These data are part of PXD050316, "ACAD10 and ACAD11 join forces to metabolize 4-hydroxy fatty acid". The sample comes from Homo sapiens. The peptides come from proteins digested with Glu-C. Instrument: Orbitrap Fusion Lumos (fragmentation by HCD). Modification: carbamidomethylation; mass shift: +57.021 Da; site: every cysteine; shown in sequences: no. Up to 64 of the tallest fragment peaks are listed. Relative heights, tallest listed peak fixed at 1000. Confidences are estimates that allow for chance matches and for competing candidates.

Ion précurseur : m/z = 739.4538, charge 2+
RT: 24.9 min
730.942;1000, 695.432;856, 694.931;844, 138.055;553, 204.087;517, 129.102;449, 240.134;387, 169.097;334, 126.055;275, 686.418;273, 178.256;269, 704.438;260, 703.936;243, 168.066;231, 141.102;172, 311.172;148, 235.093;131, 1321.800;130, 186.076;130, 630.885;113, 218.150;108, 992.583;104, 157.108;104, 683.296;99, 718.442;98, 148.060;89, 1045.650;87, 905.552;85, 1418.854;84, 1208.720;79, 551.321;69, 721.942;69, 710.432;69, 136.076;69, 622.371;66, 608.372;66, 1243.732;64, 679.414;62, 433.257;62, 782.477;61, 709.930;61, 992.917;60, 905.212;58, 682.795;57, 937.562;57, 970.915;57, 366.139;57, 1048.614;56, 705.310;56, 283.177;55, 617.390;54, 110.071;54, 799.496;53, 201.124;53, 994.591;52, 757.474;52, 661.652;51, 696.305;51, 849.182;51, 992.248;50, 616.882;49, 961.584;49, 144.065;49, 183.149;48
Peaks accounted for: 218.150: y2, 551.321: y5, 679.414: y6, 1045.650: y9, 1208.720: y10, 1321.800: y11, 433.257: b3, 799.496: b6, 630.885: b10++, 694.931: b11++, 201.124: y2-NH3, 782.477: b6-NH3, 1243.732: b10-NH3, 622.371: b10-NH3++, 686.418: b11-NH3++, 730.942: parent-NH3++, 136.076: immonium Y, 695.432: b11++ iso1
Match: RLYPLRKYAVKA
Confidence: very strong
Next best: none found
PTMs: none
Monoisotopic mass: 1476.8929 Da
Error: +0.1 ppm
Bonds covered: 7 of 11
Protein: Large ribosomal subunit protein uL29 (RPL35, P42766)
Observed mass: 1476.893 Da
Order not shown by the fragments: P4-R6, Y8-V10